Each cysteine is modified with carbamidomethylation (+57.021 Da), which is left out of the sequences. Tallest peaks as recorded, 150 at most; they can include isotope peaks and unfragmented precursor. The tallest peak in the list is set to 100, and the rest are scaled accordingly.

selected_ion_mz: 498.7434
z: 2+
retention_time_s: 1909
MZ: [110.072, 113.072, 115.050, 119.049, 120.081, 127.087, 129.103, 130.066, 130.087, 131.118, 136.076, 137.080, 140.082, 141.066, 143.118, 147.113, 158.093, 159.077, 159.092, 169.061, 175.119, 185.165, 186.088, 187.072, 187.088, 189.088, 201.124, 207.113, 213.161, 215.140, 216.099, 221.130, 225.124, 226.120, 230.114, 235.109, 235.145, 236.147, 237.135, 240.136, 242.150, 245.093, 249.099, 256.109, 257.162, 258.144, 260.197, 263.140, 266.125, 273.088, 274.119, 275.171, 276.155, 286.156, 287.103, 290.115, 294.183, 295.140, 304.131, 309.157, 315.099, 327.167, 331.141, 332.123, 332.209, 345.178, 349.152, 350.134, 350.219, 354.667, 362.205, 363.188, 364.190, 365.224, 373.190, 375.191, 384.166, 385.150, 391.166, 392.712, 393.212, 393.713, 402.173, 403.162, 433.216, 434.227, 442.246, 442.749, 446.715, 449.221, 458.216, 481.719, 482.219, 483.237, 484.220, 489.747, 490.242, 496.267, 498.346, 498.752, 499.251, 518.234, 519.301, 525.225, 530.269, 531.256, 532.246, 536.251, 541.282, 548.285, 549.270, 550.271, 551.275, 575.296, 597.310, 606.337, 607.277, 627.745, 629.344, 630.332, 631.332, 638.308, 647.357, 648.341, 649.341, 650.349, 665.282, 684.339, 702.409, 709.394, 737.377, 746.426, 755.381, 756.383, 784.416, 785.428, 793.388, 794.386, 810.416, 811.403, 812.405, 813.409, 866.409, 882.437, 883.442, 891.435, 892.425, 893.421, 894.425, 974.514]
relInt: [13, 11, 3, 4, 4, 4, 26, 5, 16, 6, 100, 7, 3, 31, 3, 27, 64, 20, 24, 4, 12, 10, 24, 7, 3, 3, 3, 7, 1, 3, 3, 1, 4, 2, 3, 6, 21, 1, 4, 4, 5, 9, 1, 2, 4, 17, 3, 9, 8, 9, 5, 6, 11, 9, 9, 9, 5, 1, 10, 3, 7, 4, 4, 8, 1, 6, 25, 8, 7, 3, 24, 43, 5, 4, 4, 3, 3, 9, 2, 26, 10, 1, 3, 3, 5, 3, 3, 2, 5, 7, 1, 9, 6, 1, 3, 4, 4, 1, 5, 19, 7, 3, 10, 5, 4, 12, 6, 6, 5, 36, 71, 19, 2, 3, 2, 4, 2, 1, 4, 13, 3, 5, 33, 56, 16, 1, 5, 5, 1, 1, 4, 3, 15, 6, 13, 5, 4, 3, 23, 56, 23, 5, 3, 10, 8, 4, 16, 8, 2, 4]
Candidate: NAYVWSQ[Deamidated]K
Estimated probability: 0.98
Also possible: none found
Molecular formula: C46H65N11O14
Calculated mass: 995.4712 Da
Precursor mass error: +1.0 ppm
Matched intensity: 55%
Residues the ladder does not order: none
Fragment ions: y1-H2O (129.103) | y1-NH3 (130.087) | imm(Y) (136.076) | imm(Y) M+1 (137.080) | y1 (147.113) | a2 (158.093) | imm(W) (159.092) | b2-NH3 (169.061) | b2 (186.088) | AY-CO internal (207.113) | AY internal (235.109) | YV-CO internal (235.145) | YV-CO internal M+1 (236.147) | WS-H2O internal (256.109) | y2-H2O (258.144) | YV internal (263.140) | WS internal (274.119) | y2 (276.155) | VW internal (286.156) | b3-H2O (331.141) | b3-NH3 (332.123) | y3-H2O (345.178) | b3 (349.152) | y3 (363.188) | y3 M+1 (364.190) | VWS internal (373.190) | WSQ[Deamidated]-H2O internal (385.150) | WSQ[Deamidated] internal (403.162) | YVW internal (449.221) | y4-H2O (531.256) | y4-NH3 (532.246) | YVWS internal (536.251) | y4 (549.270) | y4 M+1 (550.271) | y4 M+2 (551.275) | y5-H2O (630.332) | y5-H2O M+1 (631.332) | y5 (648.341) | y5 M+1 (649.341) | y5 M+2 (650.349) | y6-H2O (793.388) | y6-H2O M+1 (794.386) | y6 (811.403) | y6 M+1 (812.405) | y6 M+2 (813.409) | y7 (882.437) | y7 M+1 (883.442)
Likely interfering peptide: IVHQAGMLK (2+), giving b2 (213.161) | y2 (260.197) | b3 (350.219) | y5 (519.301) | b6 (606.337) | y6 (647.357) | b7 (737.377) | y7 (784.416)

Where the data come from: The biological material was derived from Homo sapiens. Digestion was done with trypsin. Fragmentation used: HCD.